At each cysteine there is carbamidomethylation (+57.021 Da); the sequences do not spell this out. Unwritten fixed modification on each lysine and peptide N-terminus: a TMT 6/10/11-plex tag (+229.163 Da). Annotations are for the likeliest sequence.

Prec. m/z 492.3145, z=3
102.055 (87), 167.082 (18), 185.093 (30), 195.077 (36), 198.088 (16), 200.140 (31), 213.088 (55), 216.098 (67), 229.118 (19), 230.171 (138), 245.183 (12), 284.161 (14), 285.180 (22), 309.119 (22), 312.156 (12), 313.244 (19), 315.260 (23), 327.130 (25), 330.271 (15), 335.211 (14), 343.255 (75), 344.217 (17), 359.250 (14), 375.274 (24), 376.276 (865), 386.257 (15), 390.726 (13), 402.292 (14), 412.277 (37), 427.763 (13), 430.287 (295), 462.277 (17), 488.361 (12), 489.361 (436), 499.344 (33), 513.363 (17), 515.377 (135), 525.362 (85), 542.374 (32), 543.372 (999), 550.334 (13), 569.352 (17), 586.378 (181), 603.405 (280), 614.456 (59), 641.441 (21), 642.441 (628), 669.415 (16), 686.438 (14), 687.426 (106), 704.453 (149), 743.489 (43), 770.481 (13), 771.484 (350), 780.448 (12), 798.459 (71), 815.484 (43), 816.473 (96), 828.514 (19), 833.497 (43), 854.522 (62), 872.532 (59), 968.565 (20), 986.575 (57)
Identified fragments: 543.372 -> b3, 376.276 -> y1, 642.441 -> b4, 489.361 -> y2, 771.484 -> b5, 430.287 -> b2, 603.405 -> y3, 586.378 -> y3-NH3, 704.453 -> y4, 230.171 -> intact tag, 515.377 -> a3, 687.426 -> y4-NH3, 816.473 -> y5-NH3, 102.055 -> immonium E, 525.362 -> b3-H2O, 343.255 -> b1, 216.098 -> internal-TN, 854.522 -> b6-H2O, 872.532 -> b6, 986.575 -> b7, 815.484 -> y5-H2O, 743.489 -> a5, 833.497 -> y5, 412.277 -> b2-H2O, 315.260 -> a1, 968.565 -> b7-H2O, 229.118 -> internal-VE, 344.217 -> y4-NH3(2+), 198.088 -> internal-TN-H2O, 359.250 -> y1-NH3, 686.438 -> y4-H2O, 402.292 -> a2, 245.183 -> y2(2+)
Best candidate: LSLVETNLK - 99%
Modifications: only the fixed ones; Explained intensity: 88%; Backbone bonds with an ion: 8 of 8; Precursor neutral mass: 1473.922 Da; Residues the ladder does not order: none

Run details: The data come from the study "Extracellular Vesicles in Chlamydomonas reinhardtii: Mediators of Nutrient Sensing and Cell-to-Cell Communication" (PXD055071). The analysed material came from Chlamydomonas reinhardtii. Recorded for this sample: material: extracellular vesicles from culture medium. Protease: trypsin. The measurements used Orbitrap Fusion as the mass spectrometer and HCD for fragmentation.